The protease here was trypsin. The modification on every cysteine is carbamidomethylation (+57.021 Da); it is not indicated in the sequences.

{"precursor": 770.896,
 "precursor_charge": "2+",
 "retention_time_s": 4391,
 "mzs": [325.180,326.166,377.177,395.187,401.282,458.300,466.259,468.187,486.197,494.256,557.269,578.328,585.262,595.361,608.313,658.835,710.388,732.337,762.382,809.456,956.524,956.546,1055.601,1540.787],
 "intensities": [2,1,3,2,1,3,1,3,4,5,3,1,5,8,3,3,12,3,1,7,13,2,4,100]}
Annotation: {"326.166": "b3", "401.282": "y3", "458.300": "y4", "468.187": "b4-H2O", "486.197": "b4", "557.269": "a5", "578.328": "y5-NH3", "585.262": "b5", "595.361": "y5", "608.313": "y10^2", "658.835": "y11^2", "710.388": "y6", "732.337": "b6", "762.382": "p-NH3^2", "809.456": "y7", "956.524": "y8", "1055.601": "y9", "1540.787": "p"}
Putative IDs:
- (pyro)-QLTCVFVDHGLLR [high]
Mods: cyclisation to pyroglutamate on the N-terminus; Chemical formula: C69H109N19O19S; Backbone bonds with an ion: 9 of 12; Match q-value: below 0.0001; Precursor neutral mass: 1539.777 Da; Order not shown by the fragments: Q1-L2, L11-R13